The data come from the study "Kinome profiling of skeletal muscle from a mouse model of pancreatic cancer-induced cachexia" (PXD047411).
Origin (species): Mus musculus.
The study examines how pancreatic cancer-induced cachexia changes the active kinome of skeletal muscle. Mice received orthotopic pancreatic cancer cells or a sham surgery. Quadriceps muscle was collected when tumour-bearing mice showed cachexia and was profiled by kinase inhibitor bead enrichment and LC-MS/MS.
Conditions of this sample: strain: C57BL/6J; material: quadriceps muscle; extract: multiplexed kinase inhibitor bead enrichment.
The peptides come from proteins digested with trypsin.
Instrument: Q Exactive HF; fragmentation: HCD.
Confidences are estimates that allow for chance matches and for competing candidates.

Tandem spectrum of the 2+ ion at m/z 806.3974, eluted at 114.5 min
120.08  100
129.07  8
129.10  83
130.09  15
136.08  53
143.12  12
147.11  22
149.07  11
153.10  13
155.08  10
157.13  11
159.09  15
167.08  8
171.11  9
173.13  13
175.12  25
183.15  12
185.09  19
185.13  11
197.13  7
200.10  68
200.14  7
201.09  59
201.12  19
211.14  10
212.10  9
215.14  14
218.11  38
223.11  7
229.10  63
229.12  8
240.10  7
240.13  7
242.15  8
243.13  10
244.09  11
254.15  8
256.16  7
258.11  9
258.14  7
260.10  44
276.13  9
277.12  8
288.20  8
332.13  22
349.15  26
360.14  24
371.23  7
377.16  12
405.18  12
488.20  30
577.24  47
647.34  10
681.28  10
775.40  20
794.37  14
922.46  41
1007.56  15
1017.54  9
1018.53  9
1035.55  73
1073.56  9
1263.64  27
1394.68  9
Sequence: KIEFEQFLPMMQA (0.99)
Modifications: none
Molecular formula: C74H114N16O20S2
Calculated monoisotopic mass: 1610.7837 Da
Mass error: -2.1 ppm
Intensity explained: 48%
Cleavages seen: 7 of 12
Measured neutral mass: 1610.780 Da
Cleavage: one end was not made by the enzyme
Order not shown by the fragments: K1-E3, F4-E5, P9-M10, Q12-A13
Labelled peaks:
mz,ion
120.08,immonium F
1035.55,b8
200.10,y2-H2O
201.09,y2-NH3
577.24,y5
922.46,b7
218.11,y2
488.20,internal-PMMQ
1263.64,b10
349.15,y3
360.14,internal-PMM
332.13,y3-NH3
775.40,b6
1007.56,a8
405.18,internal-FEQ
647.34,b5
1017.54,b8-H2O
1394.68,b11
371.23,b3